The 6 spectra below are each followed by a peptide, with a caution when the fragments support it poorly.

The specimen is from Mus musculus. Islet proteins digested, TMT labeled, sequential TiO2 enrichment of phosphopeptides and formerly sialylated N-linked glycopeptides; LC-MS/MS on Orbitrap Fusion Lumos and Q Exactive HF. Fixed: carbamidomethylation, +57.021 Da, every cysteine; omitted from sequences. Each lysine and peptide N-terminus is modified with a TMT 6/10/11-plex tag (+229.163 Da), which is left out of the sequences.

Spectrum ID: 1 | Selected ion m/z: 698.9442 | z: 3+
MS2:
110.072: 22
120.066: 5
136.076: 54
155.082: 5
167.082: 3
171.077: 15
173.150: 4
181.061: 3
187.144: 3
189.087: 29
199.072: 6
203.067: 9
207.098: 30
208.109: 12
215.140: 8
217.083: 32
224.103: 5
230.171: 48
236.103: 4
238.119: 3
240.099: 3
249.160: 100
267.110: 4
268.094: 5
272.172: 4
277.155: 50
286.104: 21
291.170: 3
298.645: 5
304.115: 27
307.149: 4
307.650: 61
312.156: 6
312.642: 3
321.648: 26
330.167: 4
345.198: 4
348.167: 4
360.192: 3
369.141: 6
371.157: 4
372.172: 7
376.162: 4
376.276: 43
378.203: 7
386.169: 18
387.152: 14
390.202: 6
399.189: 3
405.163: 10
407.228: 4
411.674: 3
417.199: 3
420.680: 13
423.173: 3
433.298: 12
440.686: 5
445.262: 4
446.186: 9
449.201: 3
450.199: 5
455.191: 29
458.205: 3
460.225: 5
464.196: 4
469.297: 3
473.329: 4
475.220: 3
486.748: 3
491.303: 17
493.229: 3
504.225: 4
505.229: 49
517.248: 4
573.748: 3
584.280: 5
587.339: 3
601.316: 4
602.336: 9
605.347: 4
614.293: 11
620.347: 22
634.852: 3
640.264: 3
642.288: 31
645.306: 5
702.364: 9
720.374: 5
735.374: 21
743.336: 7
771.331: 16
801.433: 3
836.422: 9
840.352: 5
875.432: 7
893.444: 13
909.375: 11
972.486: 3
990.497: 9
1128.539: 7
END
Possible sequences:
1. CDHES[+79.9663]S[+79.9663]PGTDEDK 0.99
Chemical formula: C72[13C]8H127N19[15N]2O38P2S
Theoretical neutral mass: 2093.8056 Da
Precursor error: +2.5 ppm
Matched intensity: 35%
Species: Mus musculus
Matched peaks: b2 = 505.23; cleaved tag = 230.17; y1 = 376.28; b3 = 642.29; b3^2 = 321.65; imm. H = 110.07; y3 = 620.35; y4 = 735.37; b4^2 = 386.17; y2 = 491.30; b4 = 771.33; y6 = 893.44; b5-H3PO4^2 = 420.68; a3 = 614.29; y5 = 836.42; y3-H2O = 602.34; y7 = 990.50; a4 = 743.34; y6-H2O = 875.43; b1 = 390.20; b5-H3PO4 = 840.35; internal PGTD = 371.16; y7-H2O = 972.49; y7-H2O^2 = 486.75; b3-H2O^2 = 312.64

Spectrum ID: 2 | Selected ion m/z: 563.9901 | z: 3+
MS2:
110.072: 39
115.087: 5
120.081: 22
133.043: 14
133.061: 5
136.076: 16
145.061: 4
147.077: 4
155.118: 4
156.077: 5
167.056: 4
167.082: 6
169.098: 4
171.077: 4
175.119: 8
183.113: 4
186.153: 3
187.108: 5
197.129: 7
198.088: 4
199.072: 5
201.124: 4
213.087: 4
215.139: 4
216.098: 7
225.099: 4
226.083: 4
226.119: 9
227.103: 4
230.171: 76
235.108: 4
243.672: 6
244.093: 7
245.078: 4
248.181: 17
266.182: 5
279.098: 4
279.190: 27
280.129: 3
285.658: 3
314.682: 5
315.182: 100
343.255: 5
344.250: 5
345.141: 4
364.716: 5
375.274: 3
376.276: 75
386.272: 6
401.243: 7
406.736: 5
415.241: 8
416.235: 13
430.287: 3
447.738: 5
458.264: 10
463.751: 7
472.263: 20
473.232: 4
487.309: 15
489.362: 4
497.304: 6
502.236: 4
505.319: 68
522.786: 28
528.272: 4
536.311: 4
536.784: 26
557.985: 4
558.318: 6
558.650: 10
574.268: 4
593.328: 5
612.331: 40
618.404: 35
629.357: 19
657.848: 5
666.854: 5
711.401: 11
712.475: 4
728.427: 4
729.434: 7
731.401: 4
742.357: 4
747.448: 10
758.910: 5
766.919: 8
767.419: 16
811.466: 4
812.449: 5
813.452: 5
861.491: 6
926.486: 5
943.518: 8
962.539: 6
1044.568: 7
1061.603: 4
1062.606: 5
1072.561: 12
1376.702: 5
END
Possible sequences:
1. RQN[+0.9840]VTNQ[+0.9840]LEK 0.90
2. RQ[+0.9840]NVTNQ[+0.9840]LEK 0.10
Too few site-determining ions to place the modification firmly.
Chemical formula: C66[13C]8H126N18[15N]2O24
Theoretical neutral mass: 1688.9463 Da
Precursor error: +1.3 ppm
Matched intensity: 61%
Species: Mus musculus
Matched peaks, taking the likeliest candidate: b3^2 = 315.18; cleaved tag = 230.17; y1 = 376.28; y2 = 505.32; b3-NH3 = 612.33; y3 = 618.40; b7^2 = 536.78; b6^2 = 472.26; b3 = 629.36; y2-H2O = 487.31; b7 = 1072.56; b4-NH3 = 711.40; y4 = 747.45; parent-NH3^3 iso1 = 558.65; b5^2 = 415.24; b6 = 943.52; internal QN[+0.9840] = 244.09; y4-H2O = 729.43; b6-NH3^2 = 463.75; a7 = 1044.57; internal TN = 216.10; parent-NH3^3 = 558.32; y6 = 962.54; y5 = 861.49; b2-NH3 = 497.30; b1 = 386.27; b4^2 = 364.72; b9^2 = 657.85; b6-NH3 = 926.49; b5-NH3 = 812.45; y7 iso1 = 1062.61; b8^2 = 593.33; internal VT-H2O = 183.11; b7-NH3^2 = 528.27; internal TN-H2O = 198.09; internal VT = 201.12; y7 = 1061.60; b4 = 728.43; parent-H2O^3 = 557.99; internal TNQ[+0.9840] = 345.14; b5-H2O = 811.47

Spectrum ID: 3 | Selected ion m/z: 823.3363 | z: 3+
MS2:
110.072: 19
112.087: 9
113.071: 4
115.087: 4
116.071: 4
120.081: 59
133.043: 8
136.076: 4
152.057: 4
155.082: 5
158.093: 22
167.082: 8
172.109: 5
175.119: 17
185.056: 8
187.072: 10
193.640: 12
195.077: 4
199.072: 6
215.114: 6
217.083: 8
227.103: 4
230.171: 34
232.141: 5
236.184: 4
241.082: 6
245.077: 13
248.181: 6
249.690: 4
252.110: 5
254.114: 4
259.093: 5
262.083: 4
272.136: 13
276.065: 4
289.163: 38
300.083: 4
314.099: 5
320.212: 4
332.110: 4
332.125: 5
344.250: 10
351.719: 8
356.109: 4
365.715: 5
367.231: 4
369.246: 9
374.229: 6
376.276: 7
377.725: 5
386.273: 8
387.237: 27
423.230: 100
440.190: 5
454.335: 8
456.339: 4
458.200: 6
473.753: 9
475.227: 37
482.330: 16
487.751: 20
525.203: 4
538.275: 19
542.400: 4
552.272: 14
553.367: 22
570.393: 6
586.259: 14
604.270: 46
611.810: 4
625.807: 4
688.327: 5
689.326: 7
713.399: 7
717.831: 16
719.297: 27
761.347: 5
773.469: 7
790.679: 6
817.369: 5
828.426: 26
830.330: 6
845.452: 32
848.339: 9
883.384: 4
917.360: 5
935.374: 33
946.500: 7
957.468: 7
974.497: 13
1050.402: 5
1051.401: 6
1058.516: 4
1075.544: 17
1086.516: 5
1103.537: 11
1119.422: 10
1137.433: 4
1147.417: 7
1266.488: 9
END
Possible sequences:
1. RIACDEEFS[+79.9663]DSEDEGEGGR at M+1 0.99
Chemical formula: C92[13C]4H149N27[15N]O44PS
Theoretical neutral mass: 2465.9845 Da
Matched intensity: 74%
Species: Mus musculus
Matched peaks: b5^2 = 423.23; imm. F = 120.08; y6 = 604.27; y3 = 289.16; y5 = 475.23; cleaved tag = 230.17; y9 = 935.37; b5 = 845.45; y7 = 719.30; b5-NH3 = 828.43; b3-NH3 = 553.37; y1-NH3 = 158.09; b6^2 = 487.75; a7 = 1075.54; y1 = 175.12; b2-NH3 = 482.33; b10-H3PO4^2 = 717.83; b7^2 = 552.27; y6-H2O = 586.26; b6 = 974.50; internal DE = 245.08; y3-NH3 = 272.14; b1^2 = 193.64; b7 = 1103.54; y11-H3PO4 = 1119.42; internal EG = 187.07; imm. R-NH3 = 112.09; y12-H3PO4 = 1266.49; y8 = 848.34; b1 = 386.27; imm. C(cam) = 133.04; internal SE = 217.08; b6-NH3 = 957.47; b4-NH3 = 713.40; a6 = 946.50; b3 = 570.39; y2-NH3 = 215.11; y5-NH3 = 458.20; y10 iso1 = 1051.40; internal EE-H2O = 241.08; internal SE-H2O = 199.07; y8-H2O = 830.33; y9-H2O = 917.36; b11-H3PO4^2 = 761.35; b7-NH3 = 1086.52; y2 = 232.14; internal EE = 259.09; y10 = 1050.40; internal DSE-H2O = 314.10; b4^2 = 365.72; internal DSE = 332.11; b8^2 = 625.81; b13-H3PO4^2 = 883.38; a3 = 542.40; internal CD = 276.07

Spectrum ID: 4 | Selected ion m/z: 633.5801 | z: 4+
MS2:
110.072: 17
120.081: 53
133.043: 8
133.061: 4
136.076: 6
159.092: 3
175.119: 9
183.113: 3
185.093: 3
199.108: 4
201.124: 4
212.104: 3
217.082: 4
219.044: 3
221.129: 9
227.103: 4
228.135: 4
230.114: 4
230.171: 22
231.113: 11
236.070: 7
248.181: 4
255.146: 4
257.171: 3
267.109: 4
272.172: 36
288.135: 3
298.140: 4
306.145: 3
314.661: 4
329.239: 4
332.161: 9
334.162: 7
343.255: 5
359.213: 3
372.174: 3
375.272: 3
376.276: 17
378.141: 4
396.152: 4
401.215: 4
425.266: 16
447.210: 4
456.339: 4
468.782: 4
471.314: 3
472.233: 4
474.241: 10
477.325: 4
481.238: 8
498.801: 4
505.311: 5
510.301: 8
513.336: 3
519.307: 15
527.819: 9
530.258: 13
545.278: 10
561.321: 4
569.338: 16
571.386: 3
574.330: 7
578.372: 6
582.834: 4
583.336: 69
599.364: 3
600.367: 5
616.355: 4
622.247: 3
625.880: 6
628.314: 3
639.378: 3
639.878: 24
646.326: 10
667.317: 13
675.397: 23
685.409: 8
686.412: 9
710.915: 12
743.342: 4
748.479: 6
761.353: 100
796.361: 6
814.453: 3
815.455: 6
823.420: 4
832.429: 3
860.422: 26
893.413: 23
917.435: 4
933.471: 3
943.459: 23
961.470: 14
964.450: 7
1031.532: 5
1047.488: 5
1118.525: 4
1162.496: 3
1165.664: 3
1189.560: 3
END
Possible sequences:
1. KFN[+0.9840]STQIAAM[+15.9949]APEHEEPR 0.99
Chemical formula: C104[13C]8H177N27[15N]2O35S
Theoretical neutral mass: 2530.2892 Da
Precursor error: +0.8 ppm
Matched intensity: 48%
Species: Mus musculus
Matched peaks: b6^2 = 583.34; imm. F = 120.08; y2 = 272.17; b7^2 = 639.88; b8^2 = 675.40; y7 = 893.41; cleaved tag = 230.17; imm. H = 110.07; b3^2 = 425.27; b5^2 = 519.31; y5 = 667.32; y4 = 530.26; b9^2 = 710.92; y1 = 175.12; b5-H2O^2 = 510.30; b6-H2O^2 = 574.33; y8 = 964.45; y5^2 = 334.16; y6 = 796.36; y9-CH4SO = 1047.49; internal EH = 267.11; b4^2 = 468.78; y10-CH4SO = 1118.53; y2-NH3 = 255.15; internal EHE = 396.15; internal PE = 227.10; y3 = 401.22; internal APE = 298.14; y7^2 = 447.21; internal PE-CO = 199.11; internal TQ = 230.11; internal EHE-H2O = 378.14; y11-CH4SO = 1189.56; internal PEHEE = 622.25; b6 = 1165.66; internal TQ-H2O = 212.10

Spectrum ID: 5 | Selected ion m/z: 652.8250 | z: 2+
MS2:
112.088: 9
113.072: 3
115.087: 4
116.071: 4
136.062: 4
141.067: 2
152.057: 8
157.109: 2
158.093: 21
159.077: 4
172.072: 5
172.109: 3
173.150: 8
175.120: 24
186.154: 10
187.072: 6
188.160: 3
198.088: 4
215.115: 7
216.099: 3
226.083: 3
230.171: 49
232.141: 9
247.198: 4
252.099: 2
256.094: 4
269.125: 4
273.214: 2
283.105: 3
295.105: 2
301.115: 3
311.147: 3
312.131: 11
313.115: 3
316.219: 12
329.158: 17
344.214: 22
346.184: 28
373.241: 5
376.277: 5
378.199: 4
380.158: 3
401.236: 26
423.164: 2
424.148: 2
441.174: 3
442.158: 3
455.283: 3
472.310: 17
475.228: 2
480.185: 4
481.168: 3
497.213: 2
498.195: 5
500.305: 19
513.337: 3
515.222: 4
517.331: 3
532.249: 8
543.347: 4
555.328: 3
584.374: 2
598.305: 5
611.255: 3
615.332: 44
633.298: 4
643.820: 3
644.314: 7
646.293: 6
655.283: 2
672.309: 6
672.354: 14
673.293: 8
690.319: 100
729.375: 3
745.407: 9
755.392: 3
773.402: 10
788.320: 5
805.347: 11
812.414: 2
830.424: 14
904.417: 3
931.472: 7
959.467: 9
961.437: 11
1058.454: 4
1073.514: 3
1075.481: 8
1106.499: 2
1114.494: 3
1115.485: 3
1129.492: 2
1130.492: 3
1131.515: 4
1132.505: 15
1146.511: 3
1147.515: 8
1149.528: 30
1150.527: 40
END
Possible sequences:
1. NGVN[+0.9840]GTGENGR 0.99
Chemical formula: C48[13C]4H86N17[15N]O21
Theoretical neutral mass: 1303.6319 Da
Precursor error: +2.7 ppm
Matched intensity: 68%
Species: Mus musculus
Matched peaks: y7 = 690.32; cleaved tag = 230.17; b4 = 615.33; y3 = 346.18; b2 = 401.24; y1 = 175.12; b1 = 344.21; y1-NH3 = 158.09; b3 = 500.31; y3-NH3 = 329.16; a3 = 472.31; b7 = 830.42; b5 = 672.35; a1 = 316.22; y10 = 961.44; y8 = 805.35; b6 = 773.40; b8 = 959.47; a6 = 745.41; imm. R-NH3 = 112.09; y2 = 232.14; y7-NH3 = 673.29; y5 = 532.25; parent-NH3^2 = 644.31; a8 = 931.47; y2-NH3 = 215.12; internal GE = 187.07; y7-H2O = 672.31; b4-NH3 = 598.31; a2 = 373.24; internal NG = 172.07; y8-NH3 = 788.32; y5-NH3 = 515.22; internal GT = 159.08; internal GTG-H2O = 198.09; y6 = 633.30; internal GEN-H2O = 283.11; internal GTG = 216.10; internal GEN = 301.12; y9 = 904.42; parent-H2O^2 = 643.82; b9 = 1073.51; b6-H2O = 755.39; b7-H2O = 812.41; internal GT-H2O = 141.07; y4 = 475.23; y1-H2O = 157.11

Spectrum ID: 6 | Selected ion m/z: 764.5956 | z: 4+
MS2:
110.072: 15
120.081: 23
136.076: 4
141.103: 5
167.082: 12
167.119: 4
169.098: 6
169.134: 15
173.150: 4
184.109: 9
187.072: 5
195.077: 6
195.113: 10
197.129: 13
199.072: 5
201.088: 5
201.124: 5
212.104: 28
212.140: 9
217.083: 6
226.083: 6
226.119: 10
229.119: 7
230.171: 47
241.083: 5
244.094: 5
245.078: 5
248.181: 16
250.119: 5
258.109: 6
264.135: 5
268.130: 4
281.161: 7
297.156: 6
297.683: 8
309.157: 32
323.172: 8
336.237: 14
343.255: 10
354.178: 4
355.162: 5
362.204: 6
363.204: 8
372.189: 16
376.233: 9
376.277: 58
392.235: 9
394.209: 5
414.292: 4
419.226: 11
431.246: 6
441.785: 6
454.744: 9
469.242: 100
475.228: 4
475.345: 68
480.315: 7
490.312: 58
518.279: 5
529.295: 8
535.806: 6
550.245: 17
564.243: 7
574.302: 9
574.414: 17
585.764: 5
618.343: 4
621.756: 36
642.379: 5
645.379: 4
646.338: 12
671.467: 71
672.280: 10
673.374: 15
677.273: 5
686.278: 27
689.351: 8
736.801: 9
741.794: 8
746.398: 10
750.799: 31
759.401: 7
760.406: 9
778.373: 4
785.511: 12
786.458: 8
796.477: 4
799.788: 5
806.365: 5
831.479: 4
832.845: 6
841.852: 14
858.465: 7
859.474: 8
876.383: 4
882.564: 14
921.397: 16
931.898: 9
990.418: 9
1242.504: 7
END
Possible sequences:
1. SNSQCDS[+79.9663]HDEEIS[+79.9663]PTPPNPVVK 0.75
2. SNSQCDS[+79.9663]HDEEISPT[+79.9663]PPNPVVK 0.20
Too few site-determining ions to place the modification firmly.
Species: Mus musculus
Matched peaks, taking the likeliest candidate: y4 = 671.47; y2 = 475.35; y1 = 376.28; y7^2 = 490.31; cleaved tag = 230.17; b9-H3PO4^2 = 621.76; internal PPN = 309.16; b11-H3PO4^2 = 750.80; b10-H3PO4^2 = 686.28; y3 = 574.41; b6 = 921.40; imm. H = 110.07; y4^2 = 336.24; y6 = 882.56; y5 = 785.51; b4 = 646.34; b7-H3PO4 = 990.42; b9-H3PO4 = 1242.50; b8-H3PO4^2 = 564.24; y6^2 = 441.79; b2 = 431.25; b3 = 518.28; b11^2 = 799.79; b5 = 806.37; a5 = 778.37; a4 = 618.34